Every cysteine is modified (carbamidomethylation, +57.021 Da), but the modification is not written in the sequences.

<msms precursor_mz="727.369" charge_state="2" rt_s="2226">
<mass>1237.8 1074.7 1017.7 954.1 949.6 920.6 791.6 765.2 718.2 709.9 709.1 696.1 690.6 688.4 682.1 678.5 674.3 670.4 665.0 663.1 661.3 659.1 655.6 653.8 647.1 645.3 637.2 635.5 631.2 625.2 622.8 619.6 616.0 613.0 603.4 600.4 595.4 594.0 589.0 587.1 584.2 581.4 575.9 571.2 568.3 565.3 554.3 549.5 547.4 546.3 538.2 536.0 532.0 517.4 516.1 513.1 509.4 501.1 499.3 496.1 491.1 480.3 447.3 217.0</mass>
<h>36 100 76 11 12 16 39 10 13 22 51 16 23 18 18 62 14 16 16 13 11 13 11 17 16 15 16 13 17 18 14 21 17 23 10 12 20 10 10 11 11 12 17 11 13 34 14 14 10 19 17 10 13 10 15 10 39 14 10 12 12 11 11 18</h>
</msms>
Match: SEYGPEIITAFAR [99%]
PTMs: none
Chemical formula: C66H100N16O21
Intensity explained: 36%
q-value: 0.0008
Order not shown by the fragments: S1-E2, T9-R13
Fragment annotation: {"447.3": "y4-NH3", "509.4": "y9^2", "565.3": "y5", "619.6": "y11^2", "645.3": "b6-H2O", "678.5": "y6", "791.6": "y7", "920.6": "y8", "1017.7": "y9", "1074.7": "y10", "1237.8": "y11"}

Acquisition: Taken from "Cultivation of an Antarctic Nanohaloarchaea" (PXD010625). Experimental condition: run type: fraction series; organism: Candidatus Nanohaloarchaeum antarcticus with Halorubrum lacusprofundi (enrichment co-culture); material: cells (whole cell protein extract); extract: SDS-PAGE gel slice, in-gel trypsin digest; fraction: gel slice 175-315 kDa. Enzyme used for proteolysis: trypsin. Mass spectrometer used: Orbitrap Fusion Lumos. Fragment m/z values are accurate only to about 0.5.